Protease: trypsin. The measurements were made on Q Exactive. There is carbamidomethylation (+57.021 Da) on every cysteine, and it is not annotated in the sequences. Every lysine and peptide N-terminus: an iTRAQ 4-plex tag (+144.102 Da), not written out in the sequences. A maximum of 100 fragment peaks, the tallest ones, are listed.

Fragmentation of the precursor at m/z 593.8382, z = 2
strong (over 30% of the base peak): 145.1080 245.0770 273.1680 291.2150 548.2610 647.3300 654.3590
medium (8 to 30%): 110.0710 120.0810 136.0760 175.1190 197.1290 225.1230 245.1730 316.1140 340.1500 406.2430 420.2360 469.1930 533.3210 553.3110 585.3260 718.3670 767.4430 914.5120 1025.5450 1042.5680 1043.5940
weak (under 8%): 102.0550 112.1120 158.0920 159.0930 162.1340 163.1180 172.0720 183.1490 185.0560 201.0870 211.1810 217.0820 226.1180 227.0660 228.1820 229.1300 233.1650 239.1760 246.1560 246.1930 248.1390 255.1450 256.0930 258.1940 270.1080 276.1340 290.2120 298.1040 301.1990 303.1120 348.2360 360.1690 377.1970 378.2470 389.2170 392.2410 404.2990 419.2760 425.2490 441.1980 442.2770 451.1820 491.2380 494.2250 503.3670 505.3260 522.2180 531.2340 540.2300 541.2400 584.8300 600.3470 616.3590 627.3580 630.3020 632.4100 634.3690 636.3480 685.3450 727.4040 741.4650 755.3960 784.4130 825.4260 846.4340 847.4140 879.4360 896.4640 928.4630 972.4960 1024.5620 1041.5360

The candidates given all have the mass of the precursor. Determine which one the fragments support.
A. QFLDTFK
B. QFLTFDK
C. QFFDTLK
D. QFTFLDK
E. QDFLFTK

B, i.e. QFLTFDK.

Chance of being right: 99%
Fragment matches:
  120.0810 Imm-F
  145.1080 intact tag
  245.1730 a1
  273.1680 b1
  291.2150 y1
  389.2170 y2-17
  392.2410 a2
  406.2430 y2
  420.2360 b2
  505.3260 a3
  533.3210 b3
  553.3110 y3
  584.8300 precursor-18^2+
  585.3260 precursor-17^2+
  616.3590 b4-18
  634.3690 b4
  636.3480 y4-18
  654.3590 y4
  767.4430 y5
  879.4360 b6-17
  896.4640 b6
  914.5120 y6